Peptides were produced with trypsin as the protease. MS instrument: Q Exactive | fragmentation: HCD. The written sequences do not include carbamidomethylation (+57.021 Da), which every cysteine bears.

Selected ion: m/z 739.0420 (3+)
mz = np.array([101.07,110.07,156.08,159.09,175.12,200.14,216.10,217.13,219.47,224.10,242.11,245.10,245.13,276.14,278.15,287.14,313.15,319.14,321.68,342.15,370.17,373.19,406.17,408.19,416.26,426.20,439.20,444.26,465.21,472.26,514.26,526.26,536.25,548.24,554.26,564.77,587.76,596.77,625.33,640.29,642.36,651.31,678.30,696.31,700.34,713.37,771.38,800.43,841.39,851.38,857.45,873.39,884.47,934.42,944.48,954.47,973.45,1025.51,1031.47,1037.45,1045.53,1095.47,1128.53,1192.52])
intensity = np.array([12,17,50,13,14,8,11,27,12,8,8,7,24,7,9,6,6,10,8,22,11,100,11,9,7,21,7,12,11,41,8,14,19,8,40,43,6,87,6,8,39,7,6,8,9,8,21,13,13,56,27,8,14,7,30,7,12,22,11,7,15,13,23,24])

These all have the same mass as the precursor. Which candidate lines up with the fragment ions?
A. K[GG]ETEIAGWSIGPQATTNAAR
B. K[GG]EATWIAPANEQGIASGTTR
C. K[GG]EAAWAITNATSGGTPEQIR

Answer: C
b and y ions that find a matching peak: 1 for A, 1 for B and 12 for C.

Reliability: 99%
Fragment matches: 101.07 = imm(Q); 159.09 = imm(W); 175.12 = y1; 216.10 = internal GGT; 287.14 = internal TNA; 313.15 = internal GGTP; 321.68 = y5^2+; 416.26 = y3; 426.20 = b3-17; 472.26 = internal WAIT; 514.26 = b4; 625.33 = y5-17; 642.36 = y5; 700.34 = b5; 771.38 = b6; 800.43 = y7; 857.45 = y8; 884.47 = b7; 944.48 = y9; 1045.53 = y10